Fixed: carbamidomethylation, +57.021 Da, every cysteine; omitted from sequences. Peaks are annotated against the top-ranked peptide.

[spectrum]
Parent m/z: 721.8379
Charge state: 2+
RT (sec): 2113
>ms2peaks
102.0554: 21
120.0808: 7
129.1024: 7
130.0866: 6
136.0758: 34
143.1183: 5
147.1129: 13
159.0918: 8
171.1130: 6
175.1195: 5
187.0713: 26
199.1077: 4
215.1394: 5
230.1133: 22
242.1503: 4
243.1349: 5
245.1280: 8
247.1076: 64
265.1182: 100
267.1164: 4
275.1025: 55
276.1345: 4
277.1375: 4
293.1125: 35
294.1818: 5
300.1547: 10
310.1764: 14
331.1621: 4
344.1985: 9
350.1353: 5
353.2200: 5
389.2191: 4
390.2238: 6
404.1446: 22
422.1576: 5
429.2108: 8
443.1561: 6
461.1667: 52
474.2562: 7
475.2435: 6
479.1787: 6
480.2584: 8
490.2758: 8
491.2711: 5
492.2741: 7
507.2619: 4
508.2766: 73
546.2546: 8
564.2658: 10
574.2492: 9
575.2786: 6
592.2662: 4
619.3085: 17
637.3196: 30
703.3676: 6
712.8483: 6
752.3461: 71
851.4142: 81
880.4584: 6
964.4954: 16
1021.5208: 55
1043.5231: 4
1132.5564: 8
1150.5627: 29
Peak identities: 102.0554 -> a1 | 129.1024 -> y1-H2O | 130.0866 -> y1-NH3 | 136.0758 -> immonium Y | 143.1183 -> internal GL-CO | 147.1129 -> y1 | 171.1130 -> internal GL | 187.0713 -> internal EG | 199.1077 -> internal PT | 265.1182 -> a2 | 275.1025 -> b2-H2O | 293.1125 -> b2 | 300.1547 -> internal EGL | 310.1764 -> y2 | 350.1353 -> internal YEG | 404.1446 -> b3-H2O | 422.1576 -> b3 | 461.1667 -> b4-H2O | 479.1787 -> b4 | 508.2766 -> y4 | 564.2658 -> a5 | 574.2492 -> b5-H2O | 592.2662 -> b5 | 619.3085 -> y5-H2O | 637.3196 -> y5 | 752.3461 -> y6 | 851.4142 -> y7 | 964.4954 -> y8 | 1021.5208 -> y9 | 1132.5564 -> y10-H2O | 1150.5627 -> y10
Putative peptide: EYEGLVDEPTYK
ID confidence: 99%
Explained intensity: 75%
Bonds covered: 9 of 11
Neutral mass: 1441.661 Da
Order taken from the database: E1-Y2, P9-T10

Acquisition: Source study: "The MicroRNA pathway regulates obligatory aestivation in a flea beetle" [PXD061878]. Material from Psylliodes chrysocephalus was analysed. Sample conditions: material: whole body, adult females (pool of 4). Protease for the digest: trypsin. MS instrument: Q Exactive | fragmentation: HCD.